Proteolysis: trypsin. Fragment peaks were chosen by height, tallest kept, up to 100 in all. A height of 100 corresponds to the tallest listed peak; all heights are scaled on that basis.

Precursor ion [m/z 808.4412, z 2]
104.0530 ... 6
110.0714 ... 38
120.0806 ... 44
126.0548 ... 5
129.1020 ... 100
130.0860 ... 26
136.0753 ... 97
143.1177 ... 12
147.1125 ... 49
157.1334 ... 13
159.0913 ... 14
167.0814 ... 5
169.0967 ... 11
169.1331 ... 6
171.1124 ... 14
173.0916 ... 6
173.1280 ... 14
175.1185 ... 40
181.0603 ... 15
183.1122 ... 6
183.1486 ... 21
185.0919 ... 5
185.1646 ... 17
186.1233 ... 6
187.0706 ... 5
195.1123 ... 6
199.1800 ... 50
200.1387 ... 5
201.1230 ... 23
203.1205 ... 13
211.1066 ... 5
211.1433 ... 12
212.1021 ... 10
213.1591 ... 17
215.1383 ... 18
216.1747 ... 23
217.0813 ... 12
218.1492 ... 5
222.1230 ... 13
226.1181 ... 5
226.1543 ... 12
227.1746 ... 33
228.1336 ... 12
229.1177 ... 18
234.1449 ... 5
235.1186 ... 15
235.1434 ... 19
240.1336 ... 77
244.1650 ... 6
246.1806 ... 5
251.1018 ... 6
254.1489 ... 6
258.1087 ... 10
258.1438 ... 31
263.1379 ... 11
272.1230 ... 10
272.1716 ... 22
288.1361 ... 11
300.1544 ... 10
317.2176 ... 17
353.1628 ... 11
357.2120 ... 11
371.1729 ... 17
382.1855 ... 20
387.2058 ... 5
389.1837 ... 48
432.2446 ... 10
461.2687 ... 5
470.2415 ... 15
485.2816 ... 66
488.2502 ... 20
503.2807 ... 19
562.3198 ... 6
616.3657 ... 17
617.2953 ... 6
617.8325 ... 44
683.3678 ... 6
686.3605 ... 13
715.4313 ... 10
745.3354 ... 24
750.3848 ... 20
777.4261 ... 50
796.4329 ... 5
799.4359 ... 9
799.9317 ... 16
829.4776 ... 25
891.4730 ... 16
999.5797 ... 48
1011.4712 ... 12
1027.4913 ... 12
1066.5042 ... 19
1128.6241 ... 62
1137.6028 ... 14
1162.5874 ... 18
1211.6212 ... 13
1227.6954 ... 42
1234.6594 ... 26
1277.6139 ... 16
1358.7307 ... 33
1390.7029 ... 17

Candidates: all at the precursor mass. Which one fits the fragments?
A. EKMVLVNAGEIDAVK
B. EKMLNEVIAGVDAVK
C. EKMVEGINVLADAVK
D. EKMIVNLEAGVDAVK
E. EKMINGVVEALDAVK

Option C. b and y ions matched in the spectrum: 10 for A, 8 for B, 16 for C, 8 for D and 9 for E.

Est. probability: 99%
Peaks accounted for: 104.05 -> M immonium; 129.10 -> y1-H2O; 130.09 -> y1-NH3; 147.11 -> y1; 240.13 -> b2-H2O; 246.18 -> y2; 258.11 -> int ADA; 258.14 -> b2; 300.15 -> int EGI; 317.22 -> y3; 371.17 -> b3-H2O; 389.18 -> b3; 432.24 -> y4; 470.24 -> b4-H2O; 488.25 -> b4; 503.28 -> y5; 616.37 -> y6; 617.30 -> b5; 715.43 -> y7; 799.44 -> p-H2O²⁺; 799.93 -> p-NH3²⁺; 829.48 -> y8; 999.58 -> y10; 1128.62 -> y11; 1227.70 -> y12; 1358.73 -> y13